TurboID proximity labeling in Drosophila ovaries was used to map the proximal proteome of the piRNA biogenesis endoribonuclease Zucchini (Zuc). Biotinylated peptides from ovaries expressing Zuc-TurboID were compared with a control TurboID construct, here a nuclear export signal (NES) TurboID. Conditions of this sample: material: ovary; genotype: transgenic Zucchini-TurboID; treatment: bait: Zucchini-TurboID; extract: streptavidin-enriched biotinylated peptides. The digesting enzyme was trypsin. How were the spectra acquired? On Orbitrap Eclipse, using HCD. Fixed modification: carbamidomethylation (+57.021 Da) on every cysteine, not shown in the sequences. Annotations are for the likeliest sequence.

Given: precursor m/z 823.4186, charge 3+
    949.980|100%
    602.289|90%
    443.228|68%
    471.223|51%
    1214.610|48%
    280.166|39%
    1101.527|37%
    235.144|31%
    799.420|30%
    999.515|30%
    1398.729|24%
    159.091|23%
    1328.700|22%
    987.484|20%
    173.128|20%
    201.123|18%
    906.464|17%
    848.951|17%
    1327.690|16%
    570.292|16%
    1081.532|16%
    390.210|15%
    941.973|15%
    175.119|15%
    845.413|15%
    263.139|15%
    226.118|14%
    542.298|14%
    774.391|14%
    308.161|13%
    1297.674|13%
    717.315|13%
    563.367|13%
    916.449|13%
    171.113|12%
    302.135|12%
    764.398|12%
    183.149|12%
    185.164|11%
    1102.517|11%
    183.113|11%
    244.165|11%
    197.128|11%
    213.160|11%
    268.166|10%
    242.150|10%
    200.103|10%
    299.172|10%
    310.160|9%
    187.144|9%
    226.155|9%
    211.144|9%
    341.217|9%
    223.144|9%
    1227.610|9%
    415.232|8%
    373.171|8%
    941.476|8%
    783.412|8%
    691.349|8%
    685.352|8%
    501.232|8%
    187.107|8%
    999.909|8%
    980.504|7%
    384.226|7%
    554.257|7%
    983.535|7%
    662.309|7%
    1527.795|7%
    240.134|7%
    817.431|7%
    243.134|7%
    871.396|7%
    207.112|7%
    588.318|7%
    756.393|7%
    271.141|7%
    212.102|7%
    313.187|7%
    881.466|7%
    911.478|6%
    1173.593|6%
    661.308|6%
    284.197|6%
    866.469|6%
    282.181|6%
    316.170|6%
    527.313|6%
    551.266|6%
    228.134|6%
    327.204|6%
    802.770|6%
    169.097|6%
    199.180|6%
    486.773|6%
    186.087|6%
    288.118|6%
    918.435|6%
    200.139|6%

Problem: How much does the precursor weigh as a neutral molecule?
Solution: 2467.234 Da, the result of (m/z minus 1.00728) times 3.

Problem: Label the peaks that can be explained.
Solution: VS-18 internal 169.097, VA internal 171.113, y1 175.119, NA internal 186.087, VS internal 187.107, PV internal 197.128, AQ internal 200.103, AK internal 200.139, IN internal 228.134, VY-28 internal 235.144, VY internal 263.139, AQA internal 271.141, a3 280.166, VAQ internal 299.172, VSD internal 302.135, b3 308.161, QAI internal 313.187, IIN internal 341.217, SDVA internal 373.171, AQAI internal 384.226, y4 390.210, a4 443.228, b4 471.223, a5 542.298, y11(2+) 551.266, b5 570.292, y6 602.289, y7 717.315, y16(2+) 799.420, y8 845.413, y17(2+) 848.951, y18(2+) 906.464, y9 916.449, y19-17(2+) 941.476, y19-17(2+) iso1 941.973, y19(2+) 949.980, y10 987.484, y20(2+) 999.515, y11 1101.527, y12 1214.610, y13 1327.690, y13 iso1 1328.700, y14 1398.729

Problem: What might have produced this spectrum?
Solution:
#1 [-17.0265]-QPVYVSDVAQAIINAAKDPDSAGR, probability 0.99

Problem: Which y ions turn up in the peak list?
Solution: y1, y4, y6, y7, y8, y9, y10, y11, y12, y13, y14, y16, y17, y18, y19 and y20.

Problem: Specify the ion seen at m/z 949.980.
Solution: That peak, m/z 949.980, is y19(2+): the last 19 residues (SDVAQAIINAAKDPDSAGR), charge 2+.